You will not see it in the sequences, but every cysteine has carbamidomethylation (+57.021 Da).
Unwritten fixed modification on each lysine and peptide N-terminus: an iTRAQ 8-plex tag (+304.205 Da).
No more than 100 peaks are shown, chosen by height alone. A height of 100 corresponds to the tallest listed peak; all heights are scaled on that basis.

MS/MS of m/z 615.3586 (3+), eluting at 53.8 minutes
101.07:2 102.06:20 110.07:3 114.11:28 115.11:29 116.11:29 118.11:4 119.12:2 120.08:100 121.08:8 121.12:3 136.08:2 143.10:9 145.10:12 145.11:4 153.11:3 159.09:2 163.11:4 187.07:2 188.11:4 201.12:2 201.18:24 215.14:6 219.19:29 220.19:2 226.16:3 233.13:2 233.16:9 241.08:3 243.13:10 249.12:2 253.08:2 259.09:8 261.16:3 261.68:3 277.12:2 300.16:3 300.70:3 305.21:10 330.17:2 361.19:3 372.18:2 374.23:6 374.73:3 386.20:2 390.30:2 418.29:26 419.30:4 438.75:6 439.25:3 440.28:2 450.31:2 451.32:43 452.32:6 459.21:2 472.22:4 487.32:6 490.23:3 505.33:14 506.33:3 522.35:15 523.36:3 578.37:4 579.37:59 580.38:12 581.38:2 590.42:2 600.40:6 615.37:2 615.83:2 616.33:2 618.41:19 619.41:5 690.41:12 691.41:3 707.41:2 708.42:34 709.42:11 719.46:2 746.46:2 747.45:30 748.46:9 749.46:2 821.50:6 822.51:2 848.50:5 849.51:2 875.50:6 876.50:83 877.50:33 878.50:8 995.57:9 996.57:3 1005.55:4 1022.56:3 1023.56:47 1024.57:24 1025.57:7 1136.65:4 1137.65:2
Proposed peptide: LSLEEFIEGAK [99%]
PTMs: only the fixed ones
Elemental formula: C70[13C]14H138N18[15N]2O25
Monoisotopic mass: 1843.0552 Da
Precursor mass error: -0.7 ppm
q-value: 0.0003
Observed mass: 1843.054 Da
Residues the ladder does not order: none
Ions assigned: y1+ 451.32, y1++ 226.16, y2+ 522.35, y2++ 261.68, y3+ 579.37, y4+ 708.42, y5+ 821.50, b1+ 418.29, b2+ 505.33, b3+ 618.41, b4+ 747.45, b5+ 876.50, b6+ 1023.56, b7+ 1136.65, y4-H2O+ 690.41, b2-H2O+ 487.32, b3-H2O+ 600.40, b6-H2O+ 1005.55, a1+ 390.30, a3+ 590.42, a4+ 719.46, a5+ 848.50, a6+ 995.57, internal EG 187.07, internal SL 201.12, internal LE-CO 215.14, internal FI-CO 233.16, internal EE-H2O 241.08, internal LE 243.13, internal EF-CO 249.12, internal EE 259.09, internal FI 261.16, internal EF 277.12, internal IEG 300.16, internal SLE 330.17, E immonium 102.06, tag ion 305.21, reporter ion 114.11, reporter ion 115.11, reporter ion 116.11, reporter ion 118.11, reporter ion 119.12, reporter ion 121.12, b1+ M+1 419.30, b2+ M+1 506.33, y2+ M+1 523.36, y3+ M+1 580.38, y3+ M+2 581.38, b3+ M+1 619.41, y4-H2O+ M+1 691.41, y4+ M+1 709.42, b4+ M+1 748.46, b4+ M+2 749.46, y5+ M+1 822.51, a5+ M+1 849.51, b5+ M+1 877.50, b5+ M+2 878.50, a6+ M+1 996.57, b6+ M+1 1024.57, b6+ M+2 1025.57, b7+ M+1 1137.65

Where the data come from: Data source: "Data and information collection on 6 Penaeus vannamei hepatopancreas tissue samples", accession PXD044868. Taxon: Penaeus vannamei. The sample: material: hepatopancreas; treatment: white spot syndrome virus infection; time: 12 h post infection. Peptides were generated by digestion with trypsin. Data acquired on Q Exactive HF.